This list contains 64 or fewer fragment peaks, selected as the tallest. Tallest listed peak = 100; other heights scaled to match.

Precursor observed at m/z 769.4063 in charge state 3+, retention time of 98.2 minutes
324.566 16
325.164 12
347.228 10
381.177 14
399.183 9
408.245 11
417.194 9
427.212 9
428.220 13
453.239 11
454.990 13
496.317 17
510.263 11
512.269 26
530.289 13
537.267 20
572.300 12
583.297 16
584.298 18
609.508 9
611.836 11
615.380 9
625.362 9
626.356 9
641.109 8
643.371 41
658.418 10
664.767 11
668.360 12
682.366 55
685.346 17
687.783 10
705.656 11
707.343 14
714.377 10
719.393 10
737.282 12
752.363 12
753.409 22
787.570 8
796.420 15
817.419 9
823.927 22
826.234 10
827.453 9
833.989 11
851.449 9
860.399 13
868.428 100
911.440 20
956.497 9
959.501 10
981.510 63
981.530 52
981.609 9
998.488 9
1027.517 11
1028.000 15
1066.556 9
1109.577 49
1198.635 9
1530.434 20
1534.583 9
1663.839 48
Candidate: LSSLELPTDLQQIDAVFNFR 90%
Modifications: none; Elemental formula: C104H164N26O33; Error: +0.7 ppm; Matched intensity: 43%; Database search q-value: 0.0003; Protein match: 72 kDa type IV collagenase (mmp2, A0A8D0AE46); Residues: 554-573; Order taken from the database: L1-E5, P7-D9, L10-Q11, F17-R20
Marked peaks: 868.428 -> y7; 981.510 -> y8; 682.366 -> y5; 1109.577 -> y9; 1663.839 -> y14; 643.371 -> b6; 512.269 -> b5-H2O; 823.927 -> y14-NH3++; 753.409 -> y6; 583.297 -> y4; 530.289 -> b5; 625.362 -> b6-H2O; 956.497 -> b9

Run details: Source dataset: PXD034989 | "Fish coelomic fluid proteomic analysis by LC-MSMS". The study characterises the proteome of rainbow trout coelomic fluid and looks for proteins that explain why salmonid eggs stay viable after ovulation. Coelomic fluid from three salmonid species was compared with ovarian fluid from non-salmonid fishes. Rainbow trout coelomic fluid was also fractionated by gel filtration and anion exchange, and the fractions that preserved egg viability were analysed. enzyme=trypsin. Mass spectrometer used: timsTOF Pro.